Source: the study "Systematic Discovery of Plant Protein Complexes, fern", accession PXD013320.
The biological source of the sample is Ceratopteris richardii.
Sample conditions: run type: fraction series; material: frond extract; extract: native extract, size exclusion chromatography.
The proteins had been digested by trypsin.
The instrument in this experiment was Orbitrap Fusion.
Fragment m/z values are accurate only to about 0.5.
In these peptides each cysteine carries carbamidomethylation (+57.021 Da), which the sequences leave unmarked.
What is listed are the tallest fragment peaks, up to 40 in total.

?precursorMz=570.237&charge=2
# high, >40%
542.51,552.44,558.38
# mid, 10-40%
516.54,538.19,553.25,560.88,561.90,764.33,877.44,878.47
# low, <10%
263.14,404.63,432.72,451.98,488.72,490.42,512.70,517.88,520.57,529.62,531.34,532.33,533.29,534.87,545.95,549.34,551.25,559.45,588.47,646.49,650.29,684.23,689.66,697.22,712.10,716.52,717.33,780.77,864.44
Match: DM[Oxidation]LNDWDSK 99%
Mods: oxidation on M2
Chemical formula: C47H70N12O19S
Monoisotopic mass: 1138.4601 Da
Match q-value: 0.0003
Protein: 3,4-dihydroxy-2-butanone kinase (KP509_04G100300, A0A8T2UVN3)
Taxon: Ceratopteris richardii
Residues the ladder does not order: D5-K9
Explained peaks: 263.14 -> b2, 512.70 -> y8(2+), 650.29 -> y5, 764.33 -> y6, 877.44 -> y7, 878.47 -> y7+i